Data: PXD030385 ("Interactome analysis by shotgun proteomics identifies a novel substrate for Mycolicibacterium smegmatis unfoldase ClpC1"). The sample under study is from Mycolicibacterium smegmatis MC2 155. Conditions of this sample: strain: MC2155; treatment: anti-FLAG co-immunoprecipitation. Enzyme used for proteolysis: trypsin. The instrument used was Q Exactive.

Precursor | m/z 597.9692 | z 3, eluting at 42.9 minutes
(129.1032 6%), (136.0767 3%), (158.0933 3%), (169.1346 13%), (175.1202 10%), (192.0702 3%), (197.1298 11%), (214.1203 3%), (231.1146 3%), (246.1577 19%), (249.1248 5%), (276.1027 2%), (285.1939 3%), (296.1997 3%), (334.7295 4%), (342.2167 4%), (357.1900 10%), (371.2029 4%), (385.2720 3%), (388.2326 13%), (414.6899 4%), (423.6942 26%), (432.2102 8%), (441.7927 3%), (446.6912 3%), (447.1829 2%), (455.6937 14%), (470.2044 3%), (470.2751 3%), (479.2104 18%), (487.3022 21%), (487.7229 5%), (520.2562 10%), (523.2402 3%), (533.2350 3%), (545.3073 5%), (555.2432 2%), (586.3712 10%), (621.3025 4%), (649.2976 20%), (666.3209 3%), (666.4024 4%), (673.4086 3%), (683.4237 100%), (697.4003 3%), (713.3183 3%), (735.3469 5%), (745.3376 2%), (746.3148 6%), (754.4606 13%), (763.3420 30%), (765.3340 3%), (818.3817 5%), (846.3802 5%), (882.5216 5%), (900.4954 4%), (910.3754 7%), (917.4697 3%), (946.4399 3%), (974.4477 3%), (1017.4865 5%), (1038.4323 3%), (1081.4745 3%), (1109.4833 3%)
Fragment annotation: 136.0767 immonium Y; 158.0933 y1-NH3+; 169.1346 internal-PV-CO; 175.1202 y1+; 197.1298 internal-PV; 214.1203 internal-VGG; 276.1027 internal-M(ox)Q; 296.1997 internal-PVV; 342.2167 y7++; 357.1900 b3+; 371.2029 y4-NH3+; 388.2326 y4+; 446.6912 b7-H2O++; 447.1829 b7-NH3++; 455.6937 b7++; 470.2751 y5-NH3+; 487.3022 y5+; 520.2562 b4+; 555.2432 b9++; 586.3712 y6+; 621.3025 a5+; 649.2976 b5+; 666.4024 y7-NH3+; 683.4237 y7+; 735.3469 a6+; 745.3376 b6-H2O+; 746.3148 b6-NH3+; 754.4606 y8+; 763.3420 b6+; 846.3802 b7-CH4SO+; 882.5216 y9+; 910.3754 b7+; 1038.4323 b8+; 1081.4745 a9+; 1109.4833 b9+
First choice: RAEYENM(ox)QAPVVGGVR [99%]
Molecular formula: C75H122N24O25S
Monoisotopic mass: 1790.8734 Da
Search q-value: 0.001
Observed mass: 1790.886 Da